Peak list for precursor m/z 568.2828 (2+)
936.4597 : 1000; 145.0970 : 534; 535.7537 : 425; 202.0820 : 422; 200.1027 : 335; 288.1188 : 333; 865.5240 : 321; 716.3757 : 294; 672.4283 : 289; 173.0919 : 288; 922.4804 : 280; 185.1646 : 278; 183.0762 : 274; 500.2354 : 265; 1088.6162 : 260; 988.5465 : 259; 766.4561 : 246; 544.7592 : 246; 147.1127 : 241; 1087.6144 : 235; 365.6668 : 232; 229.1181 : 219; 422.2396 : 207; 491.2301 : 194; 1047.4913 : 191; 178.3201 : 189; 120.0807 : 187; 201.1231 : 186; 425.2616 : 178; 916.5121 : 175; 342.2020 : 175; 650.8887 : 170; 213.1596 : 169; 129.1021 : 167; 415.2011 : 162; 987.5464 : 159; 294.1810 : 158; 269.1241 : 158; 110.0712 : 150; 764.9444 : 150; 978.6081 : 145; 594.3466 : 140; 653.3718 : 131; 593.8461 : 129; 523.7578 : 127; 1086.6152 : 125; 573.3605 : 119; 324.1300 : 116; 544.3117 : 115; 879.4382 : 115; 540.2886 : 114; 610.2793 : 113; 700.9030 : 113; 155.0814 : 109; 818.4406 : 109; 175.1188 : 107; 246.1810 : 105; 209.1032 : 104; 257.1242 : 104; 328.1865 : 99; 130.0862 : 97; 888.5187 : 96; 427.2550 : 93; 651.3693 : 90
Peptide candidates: {"AQGYFFGAFK": 0.99}
Modified residues: none
Elemental formula: C57H74N12O13
Calculated mass: 1134.5498 Da
Precursor error: +1.1 ppm
Matched intensity: 26%
Cleavages seen: 6 of 9
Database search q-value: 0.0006
Precursor neutral mass: 1134.551 Da
Peaks accounted for:
ion	m/z
y8	936.4597
b2	200.1027
y6	716.3757
b2-NH3	183.0762
y1	147.1127
y4	422.2396
y9-NH3	1047.4913
imm(F)	120.0807
y1-H2O	129.1021
y2	294.1810
y7	879.4382
b3	257.1242
y1-NH3	130.0862

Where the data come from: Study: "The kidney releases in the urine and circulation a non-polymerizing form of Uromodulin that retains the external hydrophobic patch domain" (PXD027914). Sample details: organism: Homo sapiens; method: Orbitrap Fusion Lumos, trypsin digest, EThcD. Cleavage enzyme: trypsin. Fragmentation mode: HCD.